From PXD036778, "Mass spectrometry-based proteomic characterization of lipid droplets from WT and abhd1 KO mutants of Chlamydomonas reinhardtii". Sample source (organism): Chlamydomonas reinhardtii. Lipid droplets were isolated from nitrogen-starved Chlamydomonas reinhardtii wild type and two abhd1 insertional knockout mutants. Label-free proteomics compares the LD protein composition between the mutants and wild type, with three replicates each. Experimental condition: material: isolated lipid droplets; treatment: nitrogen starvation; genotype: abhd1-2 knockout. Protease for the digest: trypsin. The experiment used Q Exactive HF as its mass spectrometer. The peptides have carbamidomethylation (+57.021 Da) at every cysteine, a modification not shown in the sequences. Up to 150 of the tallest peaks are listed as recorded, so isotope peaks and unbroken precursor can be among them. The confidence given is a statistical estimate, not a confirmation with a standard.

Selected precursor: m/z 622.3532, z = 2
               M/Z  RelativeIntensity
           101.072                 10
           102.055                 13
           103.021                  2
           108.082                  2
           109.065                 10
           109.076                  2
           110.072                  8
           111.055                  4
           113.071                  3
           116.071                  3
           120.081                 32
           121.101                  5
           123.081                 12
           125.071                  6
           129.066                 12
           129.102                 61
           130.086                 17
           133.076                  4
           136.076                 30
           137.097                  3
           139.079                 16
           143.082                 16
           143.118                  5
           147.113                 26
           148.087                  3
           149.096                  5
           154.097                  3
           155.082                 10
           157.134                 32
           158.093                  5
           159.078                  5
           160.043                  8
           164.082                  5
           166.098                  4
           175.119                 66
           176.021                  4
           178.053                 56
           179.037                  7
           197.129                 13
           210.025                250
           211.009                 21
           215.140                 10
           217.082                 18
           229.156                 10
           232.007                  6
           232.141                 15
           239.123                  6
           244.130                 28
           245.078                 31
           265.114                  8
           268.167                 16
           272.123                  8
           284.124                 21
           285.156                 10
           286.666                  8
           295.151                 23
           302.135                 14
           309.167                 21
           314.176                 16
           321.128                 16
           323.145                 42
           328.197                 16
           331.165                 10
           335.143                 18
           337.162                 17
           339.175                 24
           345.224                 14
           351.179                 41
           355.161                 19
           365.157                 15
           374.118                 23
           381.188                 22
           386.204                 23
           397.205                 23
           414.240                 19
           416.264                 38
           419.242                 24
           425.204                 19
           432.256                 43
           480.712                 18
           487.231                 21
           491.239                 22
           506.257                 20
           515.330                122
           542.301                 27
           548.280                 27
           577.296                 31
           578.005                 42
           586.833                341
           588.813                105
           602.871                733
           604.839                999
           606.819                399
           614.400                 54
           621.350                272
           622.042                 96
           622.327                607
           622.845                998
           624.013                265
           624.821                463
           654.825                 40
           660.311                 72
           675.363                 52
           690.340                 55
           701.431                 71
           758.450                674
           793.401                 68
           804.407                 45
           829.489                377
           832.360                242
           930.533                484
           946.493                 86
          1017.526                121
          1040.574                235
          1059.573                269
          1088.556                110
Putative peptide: LAETAGSVVALGR (99%)
Formula: C53H94N16O18
Theoretical neutral mass: 1242.6932 Da
Intensity explained: 23%
Backbone bonds with an ion: 11 of 12
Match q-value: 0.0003
Organism: Chlamydomonas reinhardtii
Residues whose order the peaks leave open: L1-A2
Assigned peaks:
| m/z | ion |
|---|---|
| 175.119 | y1 |
| 232.141 | y2 |
| 345.224 | y3 |
| 416.264 | y4 |
| 515.330 | y5 |
| 614.400 | y6 |
| 701.431 | y7 |
| 758.450 | y8 |
| 829.489 | y9 |
| 930.533 | y10 |
| 1059.573 | y11 |
| 314.176 | b3 |
| 158.093 | y1-17 |
| 328.197 | y3-17 |
| 397.205 | b4-18 |
| 157.134 | a2 |
| 244.130 | int(GSV) |
| 284.124 | int(AET-18) |
| 302.135 | int(AET) |
| 102.055 | imm(E) |